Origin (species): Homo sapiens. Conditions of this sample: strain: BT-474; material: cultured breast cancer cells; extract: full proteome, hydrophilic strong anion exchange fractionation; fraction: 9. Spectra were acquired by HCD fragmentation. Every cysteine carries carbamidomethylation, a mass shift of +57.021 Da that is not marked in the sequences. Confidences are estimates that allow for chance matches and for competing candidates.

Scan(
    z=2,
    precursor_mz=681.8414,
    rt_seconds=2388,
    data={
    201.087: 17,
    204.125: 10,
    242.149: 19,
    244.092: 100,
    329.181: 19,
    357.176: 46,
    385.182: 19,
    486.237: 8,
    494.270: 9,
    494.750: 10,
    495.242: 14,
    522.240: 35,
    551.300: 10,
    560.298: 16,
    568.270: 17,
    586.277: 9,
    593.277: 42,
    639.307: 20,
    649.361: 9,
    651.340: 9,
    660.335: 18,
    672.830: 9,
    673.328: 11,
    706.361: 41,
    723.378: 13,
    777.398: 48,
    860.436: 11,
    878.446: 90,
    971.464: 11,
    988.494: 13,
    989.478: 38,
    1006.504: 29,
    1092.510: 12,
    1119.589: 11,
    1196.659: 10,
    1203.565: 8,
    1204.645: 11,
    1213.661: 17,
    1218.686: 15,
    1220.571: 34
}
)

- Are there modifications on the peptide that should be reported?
  Yes, carbamylation on the N-terminus.

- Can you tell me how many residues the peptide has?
  The peptide is 12 residues long.

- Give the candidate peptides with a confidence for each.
    [Carbamyl]-AELQTALAHTQH (0.99)

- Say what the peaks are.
  242.149: internal-LQ | 244.092: b2 | 329.181: a3 | 357.176: b3 | 385.182: y3 | 494.750: y9-H2O 2+ | 495.242: y9-NH3 2+ | 522.240: y4 | 560.298: y10 2+ | 568.270: b5-H2O | 586.277: b5 | 593.277: y5 | 639.307: b6-H2O | 672.830: prec-H2O 2+ | 673.328: prec-NH3 2+ | 706.361: y6 | 777.398: y7 | 860.436: y8-H2O | 878.446: y8 | 988.494: y9-H2O | 989.478: y9-NH3 | 1006.504: y9 | 1119.589: y10

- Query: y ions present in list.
  y3, y4, y5, y6, y7, y8, y9 and y10.

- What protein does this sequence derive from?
  Golgin subfamily A member 2 (GOLGA2, Q08379), residues 231 to 242.

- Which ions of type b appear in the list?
  b2, b3 and b5.

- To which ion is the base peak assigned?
  m/z 244.092 is due to b2, that is, the first 2 residues (AE), charge 1+.